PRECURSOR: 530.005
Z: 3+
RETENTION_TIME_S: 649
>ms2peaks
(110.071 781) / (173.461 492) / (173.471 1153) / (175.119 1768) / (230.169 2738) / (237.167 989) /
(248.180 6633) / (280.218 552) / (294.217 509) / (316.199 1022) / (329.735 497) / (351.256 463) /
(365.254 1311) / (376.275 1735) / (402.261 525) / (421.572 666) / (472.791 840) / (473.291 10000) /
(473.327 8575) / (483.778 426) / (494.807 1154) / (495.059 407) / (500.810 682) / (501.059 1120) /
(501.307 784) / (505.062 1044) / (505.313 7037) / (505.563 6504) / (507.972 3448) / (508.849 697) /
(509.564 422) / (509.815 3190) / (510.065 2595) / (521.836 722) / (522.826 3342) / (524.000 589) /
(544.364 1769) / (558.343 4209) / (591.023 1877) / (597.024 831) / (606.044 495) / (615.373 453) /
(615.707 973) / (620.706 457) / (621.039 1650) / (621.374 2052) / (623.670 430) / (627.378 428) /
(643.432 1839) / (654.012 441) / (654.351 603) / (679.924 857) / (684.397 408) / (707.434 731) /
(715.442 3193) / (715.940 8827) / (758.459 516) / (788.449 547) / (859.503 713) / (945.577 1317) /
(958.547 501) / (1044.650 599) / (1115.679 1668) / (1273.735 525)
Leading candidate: (+229.16)-K(+229.16)AATDVAPK(+229.16)
Assignment confidence: 0.99
Explained intensity: 38%; Bonds covered: 8 of 8; From protein: Putative chaperone binding protein (CTHT_0043630, G0S8W2); Residues: 175-183; Residues the ladder does not order: none
Marked peaks: intact tag = 230.169, y2^2+ = 237.167, b1^2+ = 294.217, b2^2+ = 329.735, b3^2+ = 365.254, y1 = 376.275, b5^2+ = 473.291, y2 = 473.327, b6^2+ = 522.826, p-H2O^3+ = 524.000, y3 = 544.364, b7^2+ = 558.343, y4 = 643.432, y5 = 758.459, y6 = 859.503, b5 = 945.577, b6 = 1044.650, b7 = 1115.679

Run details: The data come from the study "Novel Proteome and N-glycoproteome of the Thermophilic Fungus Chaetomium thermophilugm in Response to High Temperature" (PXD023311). Taxonomy: Thermochaetoides thermophila. Enzymatic digestion was performed using trypsin. Fragmentation by HCD; spectra measured on Q Exactive Plus.